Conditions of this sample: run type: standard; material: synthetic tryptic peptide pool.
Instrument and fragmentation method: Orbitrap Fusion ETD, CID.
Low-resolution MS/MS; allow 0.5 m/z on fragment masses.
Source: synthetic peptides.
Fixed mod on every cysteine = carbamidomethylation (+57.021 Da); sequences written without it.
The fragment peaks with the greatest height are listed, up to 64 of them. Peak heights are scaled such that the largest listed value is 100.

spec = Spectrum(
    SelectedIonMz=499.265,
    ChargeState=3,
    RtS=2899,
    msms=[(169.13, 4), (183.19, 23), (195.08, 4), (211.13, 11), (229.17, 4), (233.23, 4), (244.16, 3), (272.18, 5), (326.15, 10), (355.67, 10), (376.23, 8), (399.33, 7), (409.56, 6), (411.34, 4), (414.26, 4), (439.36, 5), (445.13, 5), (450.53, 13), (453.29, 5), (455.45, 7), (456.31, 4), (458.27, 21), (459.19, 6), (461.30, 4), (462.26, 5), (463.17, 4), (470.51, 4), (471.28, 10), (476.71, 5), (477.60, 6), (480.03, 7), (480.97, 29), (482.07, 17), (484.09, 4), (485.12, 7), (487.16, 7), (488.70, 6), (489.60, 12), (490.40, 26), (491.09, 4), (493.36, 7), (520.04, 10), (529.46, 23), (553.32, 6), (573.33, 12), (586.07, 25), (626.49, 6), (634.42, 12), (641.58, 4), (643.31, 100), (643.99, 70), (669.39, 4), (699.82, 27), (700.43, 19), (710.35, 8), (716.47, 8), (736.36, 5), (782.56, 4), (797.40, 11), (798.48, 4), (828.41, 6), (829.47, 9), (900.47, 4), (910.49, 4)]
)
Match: PIDIFLSHDWPR
Confidence in the match: confident
Explained intensity: 48% | Precursor neutral mass: 1494.773 Da | Specificity: one end was not made by the enzyme | Stretches of unproven order: P11-R12
Assigned peaks:
183.19  a2
211.13  b2
272.18  y2
326.15  b3
355.67  y5^2
399.33  y6^2
439.36  b4
458.27  y3
459.19  y3 M+1
462.26  b8^2
520.04  b9^2
529.46  y8^2
573.33  y4
586.07  y9^2
634.42  y10-H2O^2
643.31  y10^2
699.82  y11^2
710.35  y5
797.40  y6
798.48  y6 M+1
910.49  y7